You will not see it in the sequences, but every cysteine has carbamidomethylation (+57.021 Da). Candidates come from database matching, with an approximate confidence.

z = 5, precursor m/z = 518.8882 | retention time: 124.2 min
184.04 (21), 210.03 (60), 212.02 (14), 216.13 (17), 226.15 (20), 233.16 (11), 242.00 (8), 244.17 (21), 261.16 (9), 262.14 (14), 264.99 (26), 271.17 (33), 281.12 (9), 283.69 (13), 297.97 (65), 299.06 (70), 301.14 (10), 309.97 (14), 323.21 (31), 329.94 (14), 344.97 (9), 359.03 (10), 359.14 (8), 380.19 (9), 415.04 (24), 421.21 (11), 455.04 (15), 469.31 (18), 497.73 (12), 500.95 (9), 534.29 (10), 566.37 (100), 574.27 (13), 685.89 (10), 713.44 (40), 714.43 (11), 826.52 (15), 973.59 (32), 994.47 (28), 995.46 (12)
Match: SKPTCPPPELLGGPSVFIFPPKPK - strong
PTMs: only the fixed ones | Observed mass: 2589.405 Da | Specificity: one end was not made by the enzyme | Order taken from the database: S1-K2, P3-C5, P6-E9, L10-V16, P21-K22, P23-K24
Fragment annotation: 216.13 b2 | 226.15 y2-H2O | 244.17 y2 | 283.69 y5++ | 323.21 internal-PPK | 421.21 internal-PPPE | 469.31 y4 | 497.73 b9++ | 534.29 internal-PPPEL | 566.37 y5 | 574.27 b5 | 713.44 y6 | 826.52 y7 | 973.59 y8 | 994.47 b9

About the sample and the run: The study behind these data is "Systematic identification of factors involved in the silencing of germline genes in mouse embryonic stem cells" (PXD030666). In terms of species, the sample is from Mus musculus. Lysis in Tris/NaCl/Triton buffer with sonication; anti-USP7 immunoprecipitation on Protein A/G magnetic beads; SDS elution; trypsin digestion; nanoLC-MS/MS on EASY-nLC 1000 coupled to a Q Exactive Plus. Recorded for this sample: material: embryonic stem cells; genotype: Usp7 knockout; treatment: anti-USP7 immunoprecipitation; extract: USP7 immunoprecipitate. Proteolysis: trypsin. Measured on Q Exactive Plus.